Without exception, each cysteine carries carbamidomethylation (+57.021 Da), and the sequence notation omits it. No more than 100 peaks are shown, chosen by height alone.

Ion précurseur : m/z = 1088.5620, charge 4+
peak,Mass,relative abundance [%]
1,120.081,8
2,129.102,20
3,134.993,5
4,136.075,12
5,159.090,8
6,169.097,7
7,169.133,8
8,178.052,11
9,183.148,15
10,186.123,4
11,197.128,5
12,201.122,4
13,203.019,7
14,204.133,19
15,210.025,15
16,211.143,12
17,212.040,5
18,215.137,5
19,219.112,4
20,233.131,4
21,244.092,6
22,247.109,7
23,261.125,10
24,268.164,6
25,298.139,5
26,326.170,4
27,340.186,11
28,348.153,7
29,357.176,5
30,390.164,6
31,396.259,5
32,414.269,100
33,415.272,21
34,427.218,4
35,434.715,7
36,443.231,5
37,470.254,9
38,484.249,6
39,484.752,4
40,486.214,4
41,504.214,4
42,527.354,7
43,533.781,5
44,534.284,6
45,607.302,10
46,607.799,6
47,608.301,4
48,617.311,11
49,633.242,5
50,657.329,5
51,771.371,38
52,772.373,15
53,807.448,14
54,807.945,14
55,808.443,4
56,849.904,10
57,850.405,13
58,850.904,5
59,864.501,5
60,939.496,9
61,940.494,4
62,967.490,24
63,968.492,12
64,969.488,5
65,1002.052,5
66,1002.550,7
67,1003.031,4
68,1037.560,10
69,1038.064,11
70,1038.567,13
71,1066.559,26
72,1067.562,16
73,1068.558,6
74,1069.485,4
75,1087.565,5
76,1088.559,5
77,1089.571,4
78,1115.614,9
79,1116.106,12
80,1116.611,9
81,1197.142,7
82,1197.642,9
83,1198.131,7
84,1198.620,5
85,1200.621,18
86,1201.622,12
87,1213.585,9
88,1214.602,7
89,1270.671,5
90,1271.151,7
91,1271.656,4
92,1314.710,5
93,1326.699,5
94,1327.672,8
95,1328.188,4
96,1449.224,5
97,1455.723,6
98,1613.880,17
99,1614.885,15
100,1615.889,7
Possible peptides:
#1 SAIRDNNPVVM(+15.99)LENELM(+15.99)YGVAFELPAEAQSKDFLIPIGK - secure, 99%
Chemical formula: C194H308N48O61S2
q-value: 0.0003
Order taken from the database: S1-N6, L12-E13, N14-E15, L16-M17, G19-V20, F22-L24, P25-L34, P36-I37, G38-K39
Annotation: F immonium 120.081, y(1)-18 129.102, Y immonium 136.075, internal-PA 169.097, internal-PV-28 169.133, internal-LP-28 183.148, y(2)-18 186.123, internal-PV 197.128, y(2) 204.133, internal-LP 211.143, internal-AF 219.112, internal-M(+15.99)L-28 233.131, internal-EN 244.092, internal-VM(+15.99) 247.109, internal-M(+15.99)L 261.125, internal-PIG 268.164, internal-PAE 298.139, internal-ELP 340.186, internal-AFE 348.153, internal-LEN 357.176, y(4)-18 396.259, y(4) 414.269, y(4) iso1 415.272, b(8)^2+ 434.715, internal-PVVM(+15.99) 443.231, b(9)^2+ 484.249, b(9)^2+ iso1 484.752, internal-LENE 486.214, internal-M(+15.99)LEN 504.214, y(5) 527.354, b(10)^2+ 533.781, b(10)^2+ iso1 534.284, b(11)^2+ 607.302, b(11)^2+ iso1 607.799, b(11)^2+ iso2 608.301, b(6) 657.329, b(7) 771.371, b(7) iso1 772.373, y(15)^2+ 807.448, y(15)^2+ iso1 807.945, y(15)^2+ iso2 808.443, b(15)^2+ 849.904, b(8)-18 850.405, a(9) 939.496, a(9) iso1 940.494, b(9) 967.490, b(9) iso1 968.492, b(9) iso2 969.488, y(18)^2+ 1002.052, y(18)^2+ iso1 1002.550, y(19)^2+ 1037.560, y(19)^2+ iso1 1038.064, a(10) 1038.567, b(10) 1066.559, b(10) iso1 1067.562, b(10) iso2 1068.558, y(21)^2+ 1115.614, y(21)^2+ iso1 1116.106, y(21)^2+ iso2 1116.611, y(22)^2+ 1197.142, y(22)^2+ iso1 1197.642, b(11) 1213.585, b(13) 1455.723, y(15) 1613.880, y(15) iso1 1614.885, y(15) iso2 1615.889

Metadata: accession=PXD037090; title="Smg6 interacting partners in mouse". Source organism: Mus musculus. Experimental condition: material: testis lysate; treatment: immunoprecipitation with anti-SMG7. Digestion enzyme: trypsin. Spectra were recorded on LTQ Orbitrap Elite using HCD fragmentation.